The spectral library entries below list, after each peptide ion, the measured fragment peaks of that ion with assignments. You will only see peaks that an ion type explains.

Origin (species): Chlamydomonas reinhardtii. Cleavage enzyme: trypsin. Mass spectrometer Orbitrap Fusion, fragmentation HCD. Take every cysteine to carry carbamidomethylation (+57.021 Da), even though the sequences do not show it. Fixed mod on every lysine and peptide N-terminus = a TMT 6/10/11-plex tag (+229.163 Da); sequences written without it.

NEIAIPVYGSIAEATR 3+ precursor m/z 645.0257
136.076 : 25 (imm(Y))
175.119 : 8 (y1)
230.171 : 30 (tag ion)
473.251 : 15 (b2)
476.249 : 7 (y4)
547.280 : 21 (y5)
558.334 : 5 (a3)
586.329 : 24 (b3)
657.379 : 100 (b4)
660.374 : 9 (y6)
742.463 : 6 (a5)
747.401 : 11 (y7)
770.462 : 80 (b5)
804.420 : 44 (y8)
966.579 : 13 (b7)
967.477 : 56 (y9)
1066.563 : 13 (y10)
1163.610 : 27 (y11)
Certainty: confident, 99%